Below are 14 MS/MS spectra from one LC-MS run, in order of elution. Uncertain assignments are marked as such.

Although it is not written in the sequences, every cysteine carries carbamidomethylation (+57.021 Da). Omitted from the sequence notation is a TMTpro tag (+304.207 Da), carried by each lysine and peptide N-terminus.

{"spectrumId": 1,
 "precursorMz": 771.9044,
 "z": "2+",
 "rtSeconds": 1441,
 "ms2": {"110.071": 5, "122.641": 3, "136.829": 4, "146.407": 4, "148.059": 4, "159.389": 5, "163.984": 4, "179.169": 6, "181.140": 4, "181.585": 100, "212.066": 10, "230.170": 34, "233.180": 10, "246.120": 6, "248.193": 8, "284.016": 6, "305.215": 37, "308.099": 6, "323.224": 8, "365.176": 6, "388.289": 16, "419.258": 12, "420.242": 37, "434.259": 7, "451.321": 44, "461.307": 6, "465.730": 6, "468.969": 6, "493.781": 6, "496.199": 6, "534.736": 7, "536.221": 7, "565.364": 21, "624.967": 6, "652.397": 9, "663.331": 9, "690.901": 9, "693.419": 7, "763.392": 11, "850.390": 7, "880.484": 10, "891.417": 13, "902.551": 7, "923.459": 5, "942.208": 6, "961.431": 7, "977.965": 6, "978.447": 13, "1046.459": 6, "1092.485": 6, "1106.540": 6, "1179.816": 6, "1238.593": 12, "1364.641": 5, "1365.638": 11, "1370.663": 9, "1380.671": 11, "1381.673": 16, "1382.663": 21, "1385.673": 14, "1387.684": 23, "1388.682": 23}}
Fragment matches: {"y(1)": 451.321, "b(1)": 420.242, "tag ion": 305.215, "y(2)": 565.364, "b(6)": 978.447, "parent-NH3++": 763.392, "b(5)": 850.390, "y(3)": 693.419, "b(7)": 1092.485, "y(7)-NH3": 1106.540}
Sequences that fit:
* DNNSDQNK (40%)

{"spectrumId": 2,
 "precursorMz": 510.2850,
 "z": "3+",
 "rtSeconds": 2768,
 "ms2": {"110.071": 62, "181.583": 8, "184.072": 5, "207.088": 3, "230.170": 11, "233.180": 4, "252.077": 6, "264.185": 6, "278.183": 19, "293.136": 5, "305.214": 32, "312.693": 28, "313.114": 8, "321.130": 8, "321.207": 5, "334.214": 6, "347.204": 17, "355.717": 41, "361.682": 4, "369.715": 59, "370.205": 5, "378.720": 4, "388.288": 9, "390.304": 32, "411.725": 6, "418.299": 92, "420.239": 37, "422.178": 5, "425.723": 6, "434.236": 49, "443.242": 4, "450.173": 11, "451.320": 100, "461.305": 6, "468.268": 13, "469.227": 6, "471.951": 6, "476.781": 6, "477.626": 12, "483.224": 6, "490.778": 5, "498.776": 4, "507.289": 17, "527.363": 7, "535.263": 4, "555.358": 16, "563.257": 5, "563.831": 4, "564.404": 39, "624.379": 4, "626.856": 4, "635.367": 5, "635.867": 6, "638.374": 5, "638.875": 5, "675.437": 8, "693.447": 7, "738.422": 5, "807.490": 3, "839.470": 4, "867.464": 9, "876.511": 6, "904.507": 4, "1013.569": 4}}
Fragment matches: {"y(1)": 451.320, "b(1)": 418.299, "H immonium": 110.071, "b(4)-H3PO4++": 369.715, "b(5)-H3PO4++": 434.236, "y(2)": 564.404, "tag ion": 305.214, "a(1)": 390.304, "b(3)-H3PO4++": 312.693, "b(2)++": 278.183, "y(6)-H3PO4++": 507.289, "b(2)": 555.358, "parent-H3PO4+++": 477.626, "b(5)-H3PO4": 867.464, "y(3)-H2O": 675.437, "a(2)": 527.363, "y(3)": 693.447, "y(5)-H3PO4": 876.511, "b(5)++": 483.224, "b(4)-H3PO4": 738.422, "b(6)-H3PO4++": 490.778, "b(3)++": 361.682, "y(6)-H3PO4": 1013.569, "b(3)-H3PO4": 624.379, "y(4)": 807.490}
Sequences that fit:
* IHS[Phospho]NEIK (70%)

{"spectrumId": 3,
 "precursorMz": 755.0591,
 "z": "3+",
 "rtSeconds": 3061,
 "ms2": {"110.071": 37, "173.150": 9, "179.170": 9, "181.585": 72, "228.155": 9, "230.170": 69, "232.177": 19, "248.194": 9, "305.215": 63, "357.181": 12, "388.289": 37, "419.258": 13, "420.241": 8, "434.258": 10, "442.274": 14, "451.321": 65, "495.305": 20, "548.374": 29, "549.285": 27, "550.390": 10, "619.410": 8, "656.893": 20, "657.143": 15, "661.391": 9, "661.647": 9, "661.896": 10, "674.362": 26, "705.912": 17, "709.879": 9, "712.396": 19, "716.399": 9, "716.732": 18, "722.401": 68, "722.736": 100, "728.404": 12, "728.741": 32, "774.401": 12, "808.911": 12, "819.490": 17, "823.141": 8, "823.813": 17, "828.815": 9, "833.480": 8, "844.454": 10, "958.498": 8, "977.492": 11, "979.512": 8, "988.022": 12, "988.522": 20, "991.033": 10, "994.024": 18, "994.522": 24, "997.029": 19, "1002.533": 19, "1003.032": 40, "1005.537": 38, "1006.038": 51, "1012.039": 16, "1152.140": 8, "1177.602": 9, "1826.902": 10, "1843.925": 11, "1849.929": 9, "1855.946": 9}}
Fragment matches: {"parent-H3PO4+++ 13C": 722.736, "parent-H3PO4+++": 722.401, "y(1)": 451.321, "tag ion": 305.215, "y(2)": 548.374, "b(2)": 549.285, "b(6)": 977.492, "b(1)": 434.258, "b(8)": 1177.602}
Sequences that fit:
* EDISNNLSSRNT[Phospho]PK (35%)
* EDISNNLSS[Phospho]RNTPK (15%)
The site of the modification is ambiguous.

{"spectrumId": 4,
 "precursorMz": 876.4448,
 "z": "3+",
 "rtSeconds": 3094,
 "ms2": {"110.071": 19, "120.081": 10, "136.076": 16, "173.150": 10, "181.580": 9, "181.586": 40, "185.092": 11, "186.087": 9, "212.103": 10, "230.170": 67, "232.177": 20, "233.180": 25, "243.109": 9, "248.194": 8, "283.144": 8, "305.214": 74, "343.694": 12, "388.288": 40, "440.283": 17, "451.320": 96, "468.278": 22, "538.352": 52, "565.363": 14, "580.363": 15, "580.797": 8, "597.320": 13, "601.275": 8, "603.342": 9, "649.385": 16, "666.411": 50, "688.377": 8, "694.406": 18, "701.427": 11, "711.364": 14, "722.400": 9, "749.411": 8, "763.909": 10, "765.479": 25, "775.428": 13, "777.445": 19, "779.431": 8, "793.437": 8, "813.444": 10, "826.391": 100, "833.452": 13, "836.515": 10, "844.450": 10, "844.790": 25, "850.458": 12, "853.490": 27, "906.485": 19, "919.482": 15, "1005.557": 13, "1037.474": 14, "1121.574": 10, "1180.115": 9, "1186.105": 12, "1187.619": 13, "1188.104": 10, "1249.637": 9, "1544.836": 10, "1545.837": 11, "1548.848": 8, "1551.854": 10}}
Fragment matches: {"y(1)": 451.320, "tag ion": 305.214, "y(2)": 538.352, "y(3)": 666.411, "y(4)": 765.479, "a(5)": 694.406, "y(3)-NH3": 649.385, "b(8)-H3PO4": 919.482, "b(6)-H2O": 775.428, "b(7)": 850.458, "b(10)-H3PO4": 1121.574, "y(5)": 836.515, "b(4)-H2O": 603.342, "internal GAN": 243.109, "b(5)": 722.400, "b(12)-H3PO4": 1249.637, "b(6)": 793.437}
Sequences that fit:
* GASTTAGS[Phospho]TTGATTGANAVQSK (75%)
* GASTTAGST[Phospho]TGATTGANAVQSK (15%)
* GASTTAGSTT[Phospho]GATTGANAVQSK (10%)
The site of the modification is ambiguous.

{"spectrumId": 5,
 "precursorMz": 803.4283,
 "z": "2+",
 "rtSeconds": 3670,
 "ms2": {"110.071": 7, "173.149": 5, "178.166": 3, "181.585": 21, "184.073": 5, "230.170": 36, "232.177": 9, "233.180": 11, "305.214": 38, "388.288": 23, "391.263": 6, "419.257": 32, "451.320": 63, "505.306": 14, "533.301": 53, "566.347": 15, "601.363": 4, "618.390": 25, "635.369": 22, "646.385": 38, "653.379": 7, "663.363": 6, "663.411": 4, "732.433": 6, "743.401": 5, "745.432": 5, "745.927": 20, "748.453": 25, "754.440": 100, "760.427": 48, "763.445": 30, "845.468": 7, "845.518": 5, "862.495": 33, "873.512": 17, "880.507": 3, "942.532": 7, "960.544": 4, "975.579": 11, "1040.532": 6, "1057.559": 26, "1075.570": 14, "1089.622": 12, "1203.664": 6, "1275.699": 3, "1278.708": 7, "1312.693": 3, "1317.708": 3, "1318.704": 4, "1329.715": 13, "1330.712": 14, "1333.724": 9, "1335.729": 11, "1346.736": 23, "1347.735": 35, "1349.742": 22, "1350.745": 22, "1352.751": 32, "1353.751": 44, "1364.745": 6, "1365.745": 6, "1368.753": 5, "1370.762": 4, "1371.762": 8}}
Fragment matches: {"parent-H3PO4++": 754.440, "y(1)": 451.320, "b(2)": 533.301, "b(4)": 760.427, "tag ion": 305.214, "b(3)": 646.385, "y(5)-H3PO4": 862.495, "b(1)": 419.257, "b(7)-H3PO4": 1057.559, "y(4)-H3PO4": 748.453, "a(3)": 618.390, "y(3)-H3PO4": 635.369, "b(5)": 873.512, "y(2)": 566.347, "a(2)": 505.306, "y(7)-H3PO4": 1089.622, "y(6)-H3PO4": 975.579, "b(6)-H3PO4": 942.532, "a(1)": 391.263, "a(4)": 732.433, "a(5)": 845.518, "b(4)-NH3": 743.401}
Sequences that fit:
* NNINIS[Phospho]DK (95%)
Modified residues: phosphorylation on S6
Monoisotopic mass: 1604.8420 Da
Order not shown by the fragments: none

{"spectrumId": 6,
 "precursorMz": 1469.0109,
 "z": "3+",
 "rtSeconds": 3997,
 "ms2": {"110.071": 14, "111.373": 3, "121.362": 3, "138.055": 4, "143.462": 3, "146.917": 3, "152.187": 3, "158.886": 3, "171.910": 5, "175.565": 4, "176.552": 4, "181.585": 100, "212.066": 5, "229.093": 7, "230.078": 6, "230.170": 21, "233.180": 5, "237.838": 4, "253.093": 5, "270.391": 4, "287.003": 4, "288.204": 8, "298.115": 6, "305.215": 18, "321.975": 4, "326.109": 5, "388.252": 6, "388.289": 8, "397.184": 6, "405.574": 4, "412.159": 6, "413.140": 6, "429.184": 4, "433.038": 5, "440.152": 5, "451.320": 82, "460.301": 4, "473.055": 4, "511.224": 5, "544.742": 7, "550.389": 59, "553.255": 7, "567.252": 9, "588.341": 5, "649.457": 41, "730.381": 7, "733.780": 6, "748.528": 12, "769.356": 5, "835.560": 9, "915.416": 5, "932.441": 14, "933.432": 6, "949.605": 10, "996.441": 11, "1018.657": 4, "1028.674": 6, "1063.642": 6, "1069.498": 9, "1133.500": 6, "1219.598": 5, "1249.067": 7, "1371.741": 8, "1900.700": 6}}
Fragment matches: nothing assigned
Sequences that fit: no confident match

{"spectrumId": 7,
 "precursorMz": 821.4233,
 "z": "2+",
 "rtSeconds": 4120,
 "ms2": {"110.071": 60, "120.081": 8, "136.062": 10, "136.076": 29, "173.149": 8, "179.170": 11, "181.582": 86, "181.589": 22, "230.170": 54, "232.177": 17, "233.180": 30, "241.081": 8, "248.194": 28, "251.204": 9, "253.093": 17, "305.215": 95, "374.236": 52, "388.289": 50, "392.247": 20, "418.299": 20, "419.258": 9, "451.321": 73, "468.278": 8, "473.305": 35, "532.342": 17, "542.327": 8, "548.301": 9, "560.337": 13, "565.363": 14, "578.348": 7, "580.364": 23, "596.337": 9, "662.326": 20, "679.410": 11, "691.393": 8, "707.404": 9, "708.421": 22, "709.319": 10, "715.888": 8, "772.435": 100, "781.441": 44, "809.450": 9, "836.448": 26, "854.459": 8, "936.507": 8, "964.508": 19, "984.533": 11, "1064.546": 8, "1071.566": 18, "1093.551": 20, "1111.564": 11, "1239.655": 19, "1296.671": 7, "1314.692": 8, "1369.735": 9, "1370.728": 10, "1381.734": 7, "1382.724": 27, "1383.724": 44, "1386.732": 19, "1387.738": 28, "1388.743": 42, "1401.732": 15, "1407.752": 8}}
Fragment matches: nothing assigned
Sequences that fit: none found

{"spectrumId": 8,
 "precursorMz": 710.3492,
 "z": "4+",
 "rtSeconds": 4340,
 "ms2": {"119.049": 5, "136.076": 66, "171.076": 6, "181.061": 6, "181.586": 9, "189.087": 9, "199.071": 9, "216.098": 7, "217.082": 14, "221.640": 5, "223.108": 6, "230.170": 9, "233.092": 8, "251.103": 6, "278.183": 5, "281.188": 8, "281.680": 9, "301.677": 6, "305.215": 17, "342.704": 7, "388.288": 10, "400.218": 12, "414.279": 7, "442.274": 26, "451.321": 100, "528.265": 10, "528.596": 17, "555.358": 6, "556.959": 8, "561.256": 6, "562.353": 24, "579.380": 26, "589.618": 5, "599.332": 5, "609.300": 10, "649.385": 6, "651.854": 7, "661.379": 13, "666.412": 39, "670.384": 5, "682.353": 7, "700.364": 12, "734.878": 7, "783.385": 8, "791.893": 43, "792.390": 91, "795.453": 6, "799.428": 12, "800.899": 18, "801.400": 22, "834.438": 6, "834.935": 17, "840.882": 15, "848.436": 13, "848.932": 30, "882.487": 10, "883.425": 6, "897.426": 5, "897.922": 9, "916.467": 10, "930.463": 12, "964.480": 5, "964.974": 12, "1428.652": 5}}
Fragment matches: {"y(1)": 451.321, "Y immonium": 136.076, "b(11)-H3PO4++": 791.893, "y(3)": 666.412, "b(1)": 442.274, "y(2)": 579.380, "y(2)-NH3": 562.353, "tag ion": 305.215, "b(11)++": 840.882, "internal SE": 217.082, "b(12)-H3PO4++": 848.436, "b(4)": 799.428, "b(4)++": 400.218, "y(5)": 882.487, "internal SE-H2O": 199.071, "internal SE-CO": 189.087, "b(12)++ 13C": 897.922, "y(2)-NH3++": 281.680, "internal YS-H2O": 233.092, "b(3)++": 342.704, "a(1)": 414.279, "internal SQ": 216.098, "y(4)": 795.453, "internal YS-CO": 223.108, "internal YS": 251.103, "y(3)-NH3": 649.385, "b(2)": 555.358, "b(7)++": 599.332, "b(1)++": 221.640, "b(2)++": 278.183, "b(12)++": 897.426}
Sequences that fit:
* HLEDLERSNS[Phospho]DIYSESQK (55%)
* HLEDLERS[Phospho]NSDIYSESQK (40%)
The site of the modification is ambiguous.

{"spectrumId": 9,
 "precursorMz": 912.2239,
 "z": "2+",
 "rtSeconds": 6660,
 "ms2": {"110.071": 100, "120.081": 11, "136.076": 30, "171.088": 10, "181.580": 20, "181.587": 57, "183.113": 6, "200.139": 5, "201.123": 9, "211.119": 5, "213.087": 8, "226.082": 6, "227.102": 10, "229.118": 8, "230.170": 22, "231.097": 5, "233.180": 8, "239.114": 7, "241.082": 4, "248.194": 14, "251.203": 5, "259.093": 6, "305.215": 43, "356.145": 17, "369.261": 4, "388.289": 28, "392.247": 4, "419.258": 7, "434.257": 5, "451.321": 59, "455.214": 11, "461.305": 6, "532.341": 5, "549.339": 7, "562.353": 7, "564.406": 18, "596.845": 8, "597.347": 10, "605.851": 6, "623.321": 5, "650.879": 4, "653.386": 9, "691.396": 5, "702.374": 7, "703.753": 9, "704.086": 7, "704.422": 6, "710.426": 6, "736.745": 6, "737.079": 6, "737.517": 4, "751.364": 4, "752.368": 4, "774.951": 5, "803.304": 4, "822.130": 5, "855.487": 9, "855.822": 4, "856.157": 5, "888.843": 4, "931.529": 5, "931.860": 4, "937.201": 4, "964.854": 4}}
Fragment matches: nothing assigned
Sequences that fit: unknown

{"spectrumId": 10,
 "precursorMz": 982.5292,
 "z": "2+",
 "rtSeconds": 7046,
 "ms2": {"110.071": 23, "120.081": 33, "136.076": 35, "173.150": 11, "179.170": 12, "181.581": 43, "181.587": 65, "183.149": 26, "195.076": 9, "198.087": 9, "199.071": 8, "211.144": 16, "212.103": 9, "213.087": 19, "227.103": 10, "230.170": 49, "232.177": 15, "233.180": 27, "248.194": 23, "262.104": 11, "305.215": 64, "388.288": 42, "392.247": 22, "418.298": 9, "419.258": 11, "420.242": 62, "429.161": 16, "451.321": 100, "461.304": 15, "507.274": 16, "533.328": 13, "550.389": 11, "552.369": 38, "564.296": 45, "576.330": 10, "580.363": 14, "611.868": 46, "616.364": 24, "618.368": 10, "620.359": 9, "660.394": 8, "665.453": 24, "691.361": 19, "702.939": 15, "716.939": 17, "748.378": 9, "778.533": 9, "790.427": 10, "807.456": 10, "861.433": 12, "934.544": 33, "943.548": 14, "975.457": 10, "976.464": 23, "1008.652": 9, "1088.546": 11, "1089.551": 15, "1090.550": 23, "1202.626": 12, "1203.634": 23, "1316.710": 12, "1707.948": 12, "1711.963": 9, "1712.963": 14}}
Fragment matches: {"y(1)": 451.321, "tag ion": 305.215, "b(1)": 420.242, "y(2)": 552.369, "b(3)-H3PO4": 616.364, "y(3)": 665.453, "a(1)": 392.247, "b(7)-H3PO4 13C": 1089.551, "b(2)": 533.328, "b(7)-H3PO4": 1088.546, "b(6)-H3PO4": 975.457, "y(4)": 778.533}
Sequences that fit:
* DLT[Phospho]EDDLLITK (95%)
Modified residues: phosphorylation on T3
Monoisotopic mass: 1963.0412 Da
Order not shown by the fragments: T3-L7

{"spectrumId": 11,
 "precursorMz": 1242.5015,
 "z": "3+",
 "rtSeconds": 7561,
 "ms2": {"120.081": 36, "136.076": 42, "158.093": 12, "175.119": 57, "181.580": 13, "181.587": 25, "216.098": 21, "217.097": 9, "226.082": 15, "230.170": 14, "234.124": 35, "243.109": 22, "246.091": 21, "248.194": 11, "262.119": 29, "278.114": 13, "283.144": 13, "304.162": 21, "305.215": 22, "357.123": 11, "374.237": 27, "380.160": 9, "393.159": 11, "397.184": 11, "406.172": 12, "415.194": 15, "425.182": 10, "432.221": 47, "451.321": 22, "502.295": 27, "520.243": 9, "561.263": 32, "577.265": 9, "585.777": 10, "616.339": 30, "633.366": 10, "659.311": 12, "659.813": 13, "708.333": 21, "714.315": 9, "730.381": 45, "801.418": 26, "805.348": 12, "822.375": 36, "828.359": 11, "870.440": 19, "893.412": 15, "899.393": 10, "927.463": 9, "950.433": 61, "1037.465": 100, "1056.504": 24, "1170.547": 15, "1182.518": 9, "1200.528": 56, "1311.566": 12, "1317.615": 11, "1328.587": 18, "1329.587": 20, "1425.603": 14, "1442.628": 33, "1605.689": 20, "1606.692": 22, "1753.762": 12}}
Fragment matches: {"y(9)": 1037.465, "y(8)": 950.433, "y(1)": 175.119, "y(10)": 1200.528, "y(3)": 432.221, "b(4)-H3PO4": 730.381, "Y immonium": 136.076, "y(6)": 822.375, "F immonium": 120.081, "internal NF-CO": 234.124, "y(12)": 1442.628, "y(4)": 561.263, "b(3)-H3PO4": 616.339, "internal NF": 262.119, "b(2)-H3PO4": 502.295, "b(5)-H3PO4": 801.418, "internal QN": 243.109, "y(13) 13C": 1606.692, "tag ion": 305.215, "internal MN": 246.091, "y(5)": 708.333, "internal SQ": 216.098, "y(2)": 304.162, "y(13)": 1605.689, "y(11) 13C": 1329.587, "y(11)": 1328.587, "y(7)": 893.412, "y(3)-NH3": 415.194, "y(12)-NH3": 1425.603, "internal YN": 278.114, "y(11)-NH3": 1311.566, "y(1)-NH3": 158.093, "internal YNQ": 406.172, "y(6)-NH3": 805.348, "b(4)": 828.359, "internal MNF": 393.159, "internal NFY": 425.182, "b(5)": 899.393, "b(3)": 714.315, "y(10)-H2O": 1182.518}
Sequences that fit:
* S[Phospho]QNNAS[Phospho]GENFSQMNFYNQYSGANFEQER (85%)
* S[Phospho]QNNASGENFS[Phospho]QMNFYNQYSGANFEQER (10%)
The site of the modification is ambiguous.
Modified residues: phosphorylation on S1 and phosphorylation on S6
Monoisotopic mass: 3724.4888 Da
Order not shown by the fragments: S1-N3, S6-F15

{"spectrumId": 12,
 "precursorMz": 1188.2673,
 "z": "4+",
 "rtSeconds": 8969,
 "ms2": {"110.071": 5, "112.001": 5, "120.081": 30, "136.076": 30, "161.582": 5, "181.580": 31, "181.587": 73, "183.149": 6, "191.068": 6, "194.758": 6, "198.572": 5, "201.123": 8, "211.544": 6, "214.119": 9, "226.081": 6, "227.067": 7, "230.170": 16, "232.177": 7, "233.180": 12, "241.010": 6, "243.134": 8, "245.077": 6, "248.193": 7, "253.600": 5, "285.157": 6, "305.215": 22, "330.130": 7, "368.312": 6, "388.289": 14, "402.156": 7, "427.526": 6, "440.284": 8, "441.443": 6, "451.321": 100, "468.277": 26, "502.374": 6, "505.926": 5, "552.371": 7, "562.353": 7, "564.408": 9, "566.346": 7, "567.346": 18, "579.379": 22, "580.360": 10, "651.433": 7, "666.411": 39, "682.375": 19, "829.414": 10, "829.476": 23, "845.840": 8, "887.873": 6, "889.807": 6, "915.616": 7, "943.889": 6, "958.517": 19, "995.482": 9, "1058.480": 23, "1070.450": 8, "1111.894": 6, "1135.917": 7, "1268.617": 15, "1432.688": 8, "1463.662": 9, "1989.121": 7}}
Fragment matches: nothing assigned
Sequences that fit: no peptide assigned

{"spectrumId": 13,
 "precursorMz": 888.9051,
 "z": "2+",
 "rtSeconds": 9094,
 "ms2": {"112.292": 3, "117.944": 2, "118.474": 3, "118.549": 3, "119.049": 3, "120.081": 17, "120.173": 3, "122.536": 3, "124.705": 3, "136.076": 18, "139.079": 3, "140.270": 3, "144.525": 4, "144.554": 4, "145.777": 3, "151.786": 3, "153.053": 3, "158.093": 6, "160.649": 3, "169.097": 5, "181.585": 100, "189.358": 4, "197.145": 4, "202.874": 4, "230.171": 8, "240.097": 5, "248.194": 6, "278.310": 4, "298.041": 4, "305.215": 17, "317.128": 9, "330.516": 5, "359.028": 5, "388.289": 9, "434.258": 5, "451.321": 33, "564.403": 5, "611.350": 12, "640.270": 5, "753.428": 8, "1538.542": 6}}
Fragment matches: nothing assigned
Sequences that fit: unknown

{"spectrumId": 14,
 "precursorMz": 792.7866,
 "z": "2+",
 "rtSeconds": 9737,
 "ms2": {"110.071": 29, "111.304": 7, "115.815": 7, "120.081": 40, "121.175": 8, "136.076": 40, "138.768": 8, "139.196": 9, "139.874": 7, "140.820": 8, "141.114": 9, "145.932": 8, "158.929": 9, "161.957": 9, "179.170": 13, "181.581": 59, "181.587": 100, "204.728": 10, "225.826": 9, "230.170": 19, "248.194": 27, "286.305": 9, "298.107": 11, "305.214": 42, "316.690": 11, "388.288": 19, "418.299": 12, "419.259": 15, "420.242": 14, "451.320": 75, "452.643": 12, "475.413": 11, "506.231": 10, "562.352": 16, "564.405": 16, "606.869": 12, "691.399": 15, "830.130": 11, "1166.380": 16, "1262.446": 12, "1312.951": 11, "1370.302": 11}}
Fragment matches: nothing assigned
Sequences that fit: none found

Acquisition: The sample comes from Plasmodium falciparum 3D7. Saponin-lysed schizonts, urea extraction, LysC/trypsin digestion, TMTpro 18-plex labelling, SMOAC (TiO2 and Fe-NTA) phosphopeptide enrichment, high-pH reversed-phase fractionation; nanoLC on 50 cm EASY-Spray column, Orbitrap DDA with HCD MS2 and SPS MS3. Protein digestion was performed with trypsin. Instrument: Orbitrap Eclipse, HCD.